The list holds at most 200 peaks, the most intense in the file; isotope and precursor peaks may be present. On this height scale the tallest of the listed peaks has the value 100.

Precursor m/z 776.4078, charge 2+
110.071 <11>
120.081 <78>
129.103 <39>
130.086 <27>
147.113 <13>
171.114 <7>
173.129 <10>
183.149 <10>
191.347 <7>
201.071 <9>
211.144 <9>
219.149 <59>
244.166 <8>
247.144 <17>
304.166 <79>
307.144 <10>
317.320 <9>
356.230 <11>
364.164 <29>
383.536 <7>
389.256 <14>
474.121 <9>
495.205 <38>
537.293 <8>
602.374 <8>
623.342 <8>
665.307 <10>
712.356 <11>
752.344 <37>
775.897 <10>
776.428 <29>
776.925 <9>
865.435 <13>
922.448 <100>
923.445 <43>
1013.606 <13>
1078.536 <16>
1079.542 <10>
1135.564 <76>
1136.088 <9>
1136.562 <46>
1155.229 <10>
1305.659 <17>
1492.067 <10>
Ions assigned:
y1 +K: 147.113
y2 +C(+57.02): 307.144
y3 +G: 364.164
y4 +M: 495.205
y6 +AV: 665.307
y7 +S: 752.344
y8 +L: 865.435
y9 +G: 922.448
y11 +GV: 1078.536
y12 +G: 1135.564
y14 +GL: 1305.659
b2 +VF: 247.144
b3 +G: 304.166
y1-H2O: 129.103
y1-NH3: 130.086
a2: 219.149
int GL: 171.114
F immonium: 120.081
y9 isotope: 923.445
y11 isotope: 1079.542
y12 isotope: 1136.562
Proposed peptide: VFGLGGVGLSAVMGC(+57.02)K, 99%
Molecular formula: C68H114N18O19S2 | Theoretical neutral mass: 1550.7949 Da | Precursor mass error: +4.0 ppm | Share of listed intensity explained: 76% | Bonds covered: 12 of 15 | Measured neutral mass: 1550.801 Da | Residues whose order the peaks leave open: V1-F2, G6-V7, A11-V12

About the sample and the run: Material from Homo sapiens was analysed. Conditions of this sample: method: Q Exactive, LC-MS/MS. Spectra were acquired by HCD fragmentation.